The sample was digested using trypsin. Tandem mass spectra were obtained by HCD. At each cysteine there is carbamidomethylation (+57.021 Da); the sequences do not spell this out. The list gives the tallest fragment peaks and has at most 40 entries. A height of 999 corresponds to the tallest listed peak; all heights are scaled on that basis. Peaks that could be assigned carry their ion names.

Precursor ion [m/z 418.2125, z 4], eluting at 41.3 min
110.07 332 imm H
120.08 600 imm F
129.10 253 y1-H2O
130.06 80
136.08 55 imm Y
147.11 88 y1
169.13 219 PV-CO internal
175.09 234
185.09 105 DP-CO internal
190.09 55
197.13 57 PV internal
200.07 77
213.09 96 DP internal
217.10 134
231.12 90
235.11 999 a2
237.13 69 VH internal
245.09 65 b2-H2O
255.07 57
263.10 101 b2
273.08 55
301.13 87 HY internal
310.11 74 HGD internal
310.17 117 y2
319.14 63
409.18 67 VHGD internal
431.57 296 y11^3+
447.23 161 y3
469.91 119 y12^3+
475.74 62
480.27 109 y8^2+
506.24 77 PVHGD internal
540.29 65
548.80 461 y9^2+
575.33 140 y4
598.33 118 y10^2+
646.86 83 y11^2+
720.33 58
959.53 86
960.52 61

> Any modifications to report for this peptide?
No, nothing to report.

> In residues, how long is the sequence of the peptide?
Residue count: 14.

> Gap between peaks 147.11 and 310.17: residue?
Gap: 163.06 | Match: tyrosine (Y) | Residue mass: 163.06

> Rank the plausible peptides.
#1 DFDPVHGDVIKHYK (prob. 99%)

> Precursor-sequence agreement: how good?
Expected m/z 418.2138; deviation -3.1 ppm.

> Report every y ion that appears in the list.
y1, y2, y3, y4, y8, y9, y10, y11 and y12.